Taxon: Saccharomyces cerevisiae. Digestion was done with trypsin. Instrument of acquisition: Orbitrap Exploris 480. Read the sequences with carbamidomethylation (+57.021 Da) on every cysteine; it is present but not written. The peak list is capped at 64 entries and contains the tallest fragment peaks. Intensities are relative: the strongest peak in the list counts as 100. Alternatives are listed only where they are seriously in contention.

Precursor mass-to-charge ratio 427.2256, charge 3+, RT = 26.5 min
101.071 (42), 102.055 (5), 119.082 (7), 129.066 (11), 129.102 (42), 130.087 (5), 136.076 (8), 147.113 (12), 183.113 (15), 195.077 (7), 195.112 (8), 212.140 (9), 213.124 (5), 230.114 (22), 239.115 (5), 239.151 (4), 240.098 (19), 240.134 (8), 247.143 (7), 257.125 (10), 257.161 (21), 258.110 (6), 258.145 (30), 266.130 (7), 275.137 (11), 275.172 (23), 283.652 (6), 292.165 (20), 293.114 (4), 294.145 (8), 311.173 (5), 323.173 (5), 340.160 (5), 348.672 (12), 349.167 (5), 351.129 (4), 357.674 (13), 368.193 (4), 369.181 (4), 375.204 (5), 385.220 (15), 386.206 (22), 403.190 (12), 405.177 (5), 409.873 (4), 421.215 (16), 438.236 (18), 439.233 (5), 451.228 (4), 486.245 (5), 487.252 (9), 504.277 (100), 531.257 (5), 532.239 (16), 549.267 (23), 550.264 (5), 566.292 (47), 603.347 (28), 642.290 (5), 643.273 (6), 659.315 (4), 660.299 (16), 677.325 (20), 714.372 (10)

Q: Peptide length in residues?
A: 10 amino acid residues.

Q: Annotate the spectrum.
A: 101.07 [immonium Q], 102.06 [immonium E], 129.10 [y_1-H2O], 130.09 [y_1-NH3], 136.08 [immonium Y], 147.11 [y_1], 230.11 [int(TQ)], 240.10 [int(EQ-H2O)], 257.13 [int(QQ)], 257.16 [y_2-H2O], 258.11 [int(EQ)], 258.15 [y_2-NH3], 266.13 [b_4-H2O++], 275.14 [b_4++], 275.17 [y_2], 292.17 [b_2], 293.11 [int(YE)], 385.22 [y_3-H2O], 386.21 [y_3-NH3], 486.25 [y_8-NH3++], 487.25 [y_4-NH3], 504.28 [y_4], 531.26 [b_4-H2O], 532.24 [b_4-NH3], 549.27 [b_4], 603.35 [y_5], 659.32 [b_5-H2O], 660.30 [b_5-NH3], 677.33 [b_5], 714.37 [y_6-NH3]

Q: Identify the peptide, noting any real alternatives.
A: KYEQQVTQQK, probability 99%

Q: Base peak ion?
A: m/z 504.277 corresponds to y_4, i.e. the last 4 residues (TQQK), charge 1+.

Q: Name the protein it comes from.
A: Cytochrome c oxidase assembly protein COX14 (COX14, P39103), residues 43 to 52.

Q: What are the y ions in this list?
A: y1, y2, y4 and y5.

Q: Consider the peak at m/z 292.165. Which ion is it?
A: The peak at m/z 292.165 is b_2: the first 2 residues (KY), charge 1+.